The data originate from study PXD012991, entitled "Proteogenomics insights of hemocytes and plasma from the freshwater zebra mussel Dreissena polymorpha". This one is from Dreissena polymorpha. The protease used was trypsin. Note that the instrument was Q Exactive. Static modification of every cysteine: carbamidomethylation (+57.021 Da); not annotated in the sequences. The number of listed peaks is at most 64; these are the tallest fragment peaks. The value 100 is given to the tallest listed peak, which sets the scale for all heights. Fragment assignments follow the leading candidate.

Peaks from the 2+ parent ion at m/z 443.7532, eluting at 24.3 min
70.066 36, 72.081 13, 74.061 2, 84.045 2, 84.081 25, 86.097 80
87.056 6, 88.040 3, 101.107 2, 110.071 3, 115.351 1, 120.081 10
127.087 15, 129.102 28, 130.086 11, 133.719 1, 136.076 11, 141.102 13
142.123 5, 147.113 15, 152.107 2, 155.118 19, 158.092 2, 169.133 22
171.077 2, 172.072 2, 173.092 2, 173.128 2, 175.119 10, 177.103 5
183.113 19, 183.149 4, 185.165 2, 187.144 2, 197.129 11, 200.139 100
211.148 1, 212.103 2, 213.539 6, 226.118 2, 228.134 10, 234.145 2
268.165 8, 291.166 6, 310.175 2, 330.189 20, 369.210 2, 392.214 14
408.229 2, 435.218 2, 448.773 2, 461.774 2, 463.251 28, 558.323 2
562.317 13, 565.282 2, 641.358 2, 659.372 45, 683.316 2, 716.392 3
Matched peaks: 147.113 -> y1, 234.145 -> y2, 291.166 -> y3, 392.214 -> y4, 463.251 -> y5, 562.317 -> y6, 659.372 -> y7, 330.189 -> y7 2+, 228.134 -> b2, 129.102 -> y1-H2O, 130.086 -> y1-NH3, 641.358 -> y7-H2O, 87.056 -> a1, 200.139 -> a2, 169.133 -> internal PV-CO, 173.092 -> internal AT, 197.129 -> internal PV, 268.165 -> internal PVA, 369.210 -> internal PVAT, 70.066 -> imm(P), 72.081 -> imm(V), 74.061 -> imm(T), 84.081 -> imm(K-NH3), 86.097 -> imm(L/I), 101.107 -> imm(K)
Rank 1: NIPVATGSK, secure, 99%
Modified residues: none
Theoretical neutral mass: 885.4920 Da
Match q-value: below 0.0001
From protein: Prohibitin (DPMN_007351, A0A9D4RVY5)
Precursor neutral mass: 885.492 Da
Order taken from the database: N1-I2